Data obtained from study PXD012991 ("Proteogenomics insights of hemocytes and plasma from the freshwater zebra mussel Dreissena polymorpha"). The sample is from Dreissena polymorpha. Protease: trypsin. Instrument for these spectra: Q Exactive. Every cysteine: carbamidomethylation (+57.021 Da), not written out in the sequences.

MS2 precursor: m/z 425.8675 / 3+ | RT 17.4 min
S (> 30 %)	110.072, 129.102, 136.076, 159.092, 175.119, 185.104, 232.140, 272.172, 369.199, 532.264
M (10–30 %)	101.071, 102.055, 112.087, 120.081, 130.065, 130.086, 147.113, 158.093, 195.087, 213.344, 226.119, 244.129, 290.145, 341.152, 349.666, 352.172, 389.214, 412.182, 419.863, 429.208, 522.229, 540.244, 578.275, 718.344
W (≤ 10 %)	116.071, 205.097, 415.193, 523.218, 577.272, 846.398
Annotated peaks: 175.119 is y1+, 232.140 is y2+, 369.199 is y3+, 185.104 is y3++, 532.264 is y4+, 718.344 is y5+, 846.398 is y6+, 158.093 is y1-NH3+, 352.172 is y3-NH3+, 415.193 is y6-NH3++, 412.182 is b4-H2O+, 540.244 is b5-H2O+, 102.055 is a1+, 419.863 is precursor-H2O+++, 195.087 is HG internal, 244.129 is DK internal, 429.208 is GDKQ internal, 101.071 is imm. Q, 110.072 is imm. H, 112.087 is imm. R-NH3, 136.076 is imm. Y, 159.092 is imm. W
Peptide: EGDKQWYHGR
Probability correct: 0.99
Next best: none found
Formula: C56H78N18O17
Calculated mass: 1274.5792 Da
Bonds covered: 6 of 9
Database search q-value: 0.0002